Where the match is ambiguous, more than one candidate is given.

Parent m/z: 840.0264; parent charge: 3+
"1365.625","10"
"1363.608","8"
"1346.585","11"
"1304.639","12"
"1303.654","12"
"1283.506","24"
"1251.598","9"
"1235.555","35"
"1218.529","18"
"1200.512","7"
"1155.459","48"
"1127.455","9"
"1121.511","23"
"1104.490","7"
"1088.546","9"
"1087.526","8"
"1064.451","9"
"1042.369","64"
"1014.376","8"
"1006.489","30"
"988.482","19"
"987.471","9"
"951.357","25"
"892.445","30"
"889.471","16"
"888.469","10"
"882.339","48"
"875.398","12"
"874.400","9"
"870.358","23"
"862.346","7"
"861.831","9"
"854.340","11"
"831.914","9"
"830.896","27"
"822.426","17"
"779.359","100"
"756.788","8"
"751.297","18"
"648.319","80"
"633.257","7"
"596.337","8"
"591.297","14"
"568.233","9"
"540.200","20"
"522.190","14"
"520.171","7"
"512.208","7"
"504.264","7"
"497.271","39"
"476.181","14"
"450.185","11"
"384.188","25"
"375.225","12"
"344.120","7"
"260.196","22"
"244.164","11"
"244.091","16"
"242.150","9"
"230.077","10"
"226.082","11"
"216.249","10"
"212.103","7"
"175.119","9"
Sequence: (+42.01)-DGTSHPNMC(+57.02)LQNDNLMGSEDLK 0.70; else none of these 0.30
Marked peaks: y2 260.196; y3 375.225; y4 504.264; y5 591.297; y6 648.319; y7 779.359; y8 892.445; y9 1006.489; y10 1121.511; y11 1235.555; y12 1363.608; b5 540.200; b7 751.297; b8 882.339; b9 1042.369; b10 1155.459; b11 1283.506; b13^2 756.788; b15^2 870.358; y9-H2O 988.482; y10-NH3 1104.490; y11-NH3 1218.529; y12-NH3 1346.585; b5-H2O 522.190; b11-H2O^2 633.257; a5 512.208; a8 854.340; a9 1014.376; a10 1127.455; internal-PN 212.103; internal-ND 230.077; internal-LQ 242.150; internal-NDN 344.120

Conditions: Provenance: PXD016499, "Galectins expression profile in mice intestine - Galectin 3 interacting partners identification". The specimen is from Mus musculus. Sample conditions: strain: C57BL/6; material: jejunum enterocytes. enzyme=trypsin. The experiment used HCD for fragmentation.